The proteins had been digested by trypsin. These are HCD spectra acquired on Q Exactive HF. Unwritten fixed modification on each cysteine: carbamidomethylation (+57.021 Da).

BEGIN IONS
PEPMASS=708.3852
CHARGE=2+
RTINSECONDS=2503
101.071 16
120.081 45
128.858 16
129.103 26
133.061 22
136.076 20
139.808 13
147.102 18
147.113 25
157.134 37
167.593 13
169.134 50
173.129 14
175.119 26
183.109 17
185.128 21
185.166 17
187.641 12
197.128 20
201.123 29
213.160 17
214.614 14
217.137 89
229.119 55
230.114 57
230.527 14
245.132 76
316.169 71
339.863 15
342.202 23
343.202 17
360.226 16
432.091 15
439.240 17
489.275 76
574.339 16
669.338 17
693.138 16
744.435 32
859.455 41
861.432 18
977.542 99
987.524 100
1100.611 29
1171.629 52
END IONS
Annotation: 101.071 [immonium Q] | 175.119 [y1] | 217.137 [a2] | 245.132 [b2] | 316.169 [b3] | 574.339 [y5] | 744.435 [y7] | 859.455 [y8] | 987.524 [y10] | 1100.611 [y11] | 1171.629 [y12]
What it could be:
1. IMALGADAVQLGTR | almost certain, 99%
Modified residues: none; Formula: C60H106N18O19S; Monoisotopic mass: 1414.7602 Da; Precursor mass error: -3.1 ppm; Backbone bonds with an ion: 7 of 13; Measured neutral mass: 1414.756 Da